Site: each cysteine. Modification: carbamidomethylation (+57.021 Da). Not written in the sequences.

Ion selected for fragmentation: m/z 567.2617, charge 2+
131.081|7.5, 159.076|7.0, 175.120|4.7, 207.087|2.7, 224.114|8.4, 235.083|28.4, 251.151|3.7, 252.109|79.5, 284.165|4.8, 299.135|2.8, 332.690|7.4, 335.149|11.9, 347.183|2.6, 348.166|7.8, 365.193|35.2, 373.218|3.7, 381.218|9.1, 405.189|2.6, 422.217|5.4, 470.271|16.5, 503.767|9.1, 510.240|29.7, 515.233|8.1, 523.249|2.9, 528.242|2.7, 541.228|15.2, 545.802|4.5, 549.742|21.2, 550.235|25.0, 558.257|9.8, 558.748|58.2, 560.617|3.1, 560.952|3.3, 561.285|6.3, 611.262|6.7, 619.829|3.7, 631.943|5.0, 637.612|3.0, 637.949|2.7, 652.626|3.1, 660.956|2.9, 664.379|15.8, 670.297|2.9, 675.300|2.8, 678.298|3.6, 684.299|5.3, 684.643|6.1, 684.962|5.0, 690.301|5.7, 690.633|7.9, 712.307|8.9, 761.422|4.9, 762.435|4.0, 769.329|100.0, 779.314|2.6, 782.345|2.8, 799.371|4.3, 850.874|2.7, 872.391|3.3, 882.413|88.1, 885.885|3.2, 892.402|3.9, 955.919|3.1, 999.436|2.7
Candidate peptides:
* NHLGTFECR 99%
Monoisotopic mass: 1132.5084 Da
Precursor mass error: +0.4 ppm
Explained intensity: 67%
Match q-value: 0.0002
From protein: Pre-mRNA-splicing factor sap62 (sap62, Q9P7L8)
Residues: 49-57
Species: Schizosaccharomyces pombe
Residues whose order the peaks leave open: F6-E7
What each peak is:
769.329 → y6
882.413 → y7
252.109 → b2
558.748 → precursor-NH3++
365.193 → b3
510.240 → y8++
235.083 → b2-NH3
335.149 → y2
558.257 → precursor-H2O++
712.307 → y5
224.114 → a2
348.166 → b3-NH3
131.081 → internal GT-CO
159.076 → internal GT
611.262 → y4
422.217 → b4
175.120 → y1
799.371 → b7
251.151 → internal HL
782.345 → b7-NH3
405.189 → b4-NH3
347.183 → b3-H2O

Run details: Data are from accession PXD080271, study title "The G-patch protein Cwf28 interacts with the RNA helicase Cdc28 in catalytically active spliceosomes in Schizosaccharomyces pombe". Species sampled: Schizosaccharomyces pombe. The sample: strain: h- cwf28-TAP::KanMX4; genotype: Cwf28 C-terminally TAP-tagged; material: tandem affinity purification eluate from cells; treatment: bait: Cwf28-TAP; medium: YE + 5S, 32 °C; extract: tandem affinity purification, tryptic digest. Protein cleavage by trypsin. Spectra were recorded on LTQ Orbitrap Elite using HCD fragmentation.